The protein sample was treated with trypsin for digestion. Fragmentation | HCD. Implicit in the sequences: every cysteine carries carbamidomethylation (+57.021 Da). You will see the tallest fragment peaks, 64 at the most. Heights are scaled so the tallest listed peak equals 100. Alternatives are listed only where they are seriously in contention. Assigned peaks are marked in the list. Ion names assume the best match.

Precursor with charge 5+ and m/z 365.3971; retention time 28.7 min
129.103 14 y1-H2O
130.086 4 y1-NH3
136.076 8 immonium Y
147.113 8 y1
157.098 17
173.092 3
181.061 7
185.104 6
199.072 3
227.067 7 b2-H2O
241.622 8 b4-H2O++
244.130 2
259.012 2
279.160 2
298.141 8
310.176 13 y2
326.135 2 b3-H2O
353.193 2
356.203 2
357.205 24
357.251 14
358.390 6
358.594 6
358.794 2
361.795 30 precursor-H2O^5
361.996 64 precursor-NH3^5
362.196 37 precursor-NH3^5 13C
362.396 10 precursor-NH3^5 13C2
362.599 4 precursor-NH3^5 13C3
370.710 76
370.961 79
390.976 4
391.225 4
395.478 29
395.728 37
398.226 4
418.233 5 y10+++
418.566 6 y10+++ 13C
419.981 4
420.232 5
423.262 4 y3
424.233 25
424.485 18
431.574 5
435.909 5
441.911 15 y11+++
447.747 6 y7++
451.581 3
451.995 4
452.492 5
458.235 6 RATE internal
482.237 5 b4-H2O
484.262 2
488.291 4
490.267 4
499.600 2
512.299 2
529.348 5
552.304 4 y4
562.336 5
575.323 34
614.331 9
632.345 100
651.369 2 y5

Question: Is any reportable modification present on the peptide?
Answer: Modifications to report: none.

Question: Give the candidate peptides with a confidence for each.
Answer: {"EDVRATEKDKVEIYK": "99%"}